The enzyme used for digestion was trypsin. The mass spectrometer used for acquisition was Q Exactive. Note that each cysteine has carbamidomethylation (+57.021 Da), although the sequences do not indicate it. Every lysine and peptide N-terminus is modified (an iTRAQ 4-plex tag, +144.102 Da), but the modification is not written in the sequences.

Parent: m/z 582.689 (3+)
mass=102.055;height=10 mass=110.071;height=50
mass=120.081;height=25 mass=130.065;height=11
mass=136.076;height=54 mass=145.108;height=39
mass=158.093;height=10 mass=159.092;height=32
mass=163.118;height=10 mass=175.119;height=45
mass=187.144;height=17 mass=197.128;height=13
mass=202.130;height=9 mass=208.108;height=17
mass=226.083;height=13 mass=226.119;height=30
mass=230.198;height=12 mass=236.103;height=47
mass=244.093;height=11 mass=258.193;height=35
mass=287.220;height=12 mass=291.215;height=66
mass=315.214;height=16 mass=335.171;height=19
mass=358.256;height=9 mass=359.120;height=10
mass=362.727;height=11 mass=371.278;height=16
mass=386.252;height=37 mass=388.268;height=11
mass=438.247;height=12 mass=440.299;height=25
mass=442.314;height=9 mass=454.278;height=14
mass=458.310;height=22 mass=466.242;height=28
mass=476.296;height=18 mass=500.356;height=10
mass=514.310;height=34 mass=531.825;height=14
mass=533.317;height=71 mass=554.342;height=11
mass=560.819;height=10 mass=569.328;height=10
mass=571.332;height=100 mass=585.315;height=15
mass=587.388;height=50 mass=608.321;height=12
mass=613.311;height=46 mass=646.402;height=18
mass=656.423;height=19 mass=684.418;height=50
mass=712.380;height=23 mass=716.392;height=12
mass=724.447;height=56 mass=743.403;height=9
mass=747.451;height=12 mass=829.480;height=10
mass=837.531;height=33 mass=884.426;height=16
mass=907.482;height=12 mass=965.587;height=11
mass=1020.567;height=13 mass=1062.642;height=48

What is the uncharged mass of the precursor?
1745.045 Da. Working: subtract the proton mass 1.00728 from the m/z, then multiply by 3.

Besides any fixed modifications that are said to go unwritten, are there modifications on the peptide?
Negative.

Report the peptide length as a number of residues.
15 residues.

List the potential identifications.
{"GLAQGLPQLHSLVLR": 0.99}

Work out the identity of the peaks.
175.119 is y1, 500.356 is y4, 587.388 is y5, 724.447 is y6, 362.727 is y6^2, 837.531 is y7, 965.587 is y8, 1062.642 is y9, 531.825 is y9^2, 202.130 is b1, 315.214 is b2, 386.252 is b3, 514.310 is b4, 571.332 is b5, 684.418 is b6, 158.093 is y1-NH3, 287.220 is a2, 358.256 is a3, 656.423 is a6, 466.242 is int QLHS, 110.071 is imm H, 145.108 is tag ion

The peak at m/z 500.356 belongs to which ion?
The peak at m/z 500.356 is the ion y4, which here means the last 4 residues (LVLR), charge 1+.